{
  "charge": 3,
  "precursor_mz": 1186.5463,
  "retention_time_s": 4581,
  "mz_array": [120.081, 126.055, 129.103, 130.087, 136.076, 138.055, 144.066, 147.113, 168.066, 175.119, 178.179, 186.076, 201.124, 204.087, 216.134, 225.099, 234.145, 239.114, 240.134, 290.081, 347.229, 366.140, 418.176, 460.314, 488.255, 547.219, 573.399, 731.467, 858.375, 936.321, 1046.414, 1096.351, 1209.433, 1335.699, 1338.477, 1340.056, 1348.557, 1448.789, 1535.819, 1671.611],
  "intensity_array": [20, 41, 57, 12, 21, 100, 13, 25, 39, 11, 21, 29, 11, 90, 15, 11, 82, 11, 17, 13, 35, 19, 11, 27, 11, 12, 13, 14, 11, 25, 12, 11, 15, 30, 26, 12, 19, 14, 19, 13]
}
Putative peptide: KEC[+57.0215]ENC[+57.0215]DC[+57.0215]LQ[+0.9840]GFQ[+0.9840]LTHSLGGGTGSGMGTLLISK (confidence 95%)
Mods: carbamidomethylation on C3, carbamidomethylation on C6, carbamidomethylation on C8, deamidation on Q10 and deamidation on Q13; Monoisotopic mass: 3556.5942 Da; Measured neutral mass: 3556.617 Da; Order not shown by the fragments: K1-C3, N5-D7, G11-Q13, L14-H16, G19-G25, G27-T28
Fragment assignments:
120.081 imm(F)
129.103 y1-H2O
130.087 y1-NH3
147.113 y1
201.124 SL internal
216.134 y2-H2O
225.099 HS internal
234.145 y2
239.114 TH internal
240.134 b2-H2O
290.081 EC[+57.0215] internal
347.229 y3
418.176 b3
460.314 y4
547.219 b4
573.399 y5
731.467 y7
936.321 b7
1046.414 b17-H2O^2+
1096.351 b8
1209.433 b9
1335.699 y15
1338.477 b10
1348.557 b25^2+
1448.789 y16
1535.819 y17
1671.611 b13

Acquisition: Experimental condition: organism: Mus musculus; material: brain; treatment: sialidase. Proteolysis was carried out with trypsin. The spectra come from Orbitrap Fusion Lumos, and fragmentation was by HCD.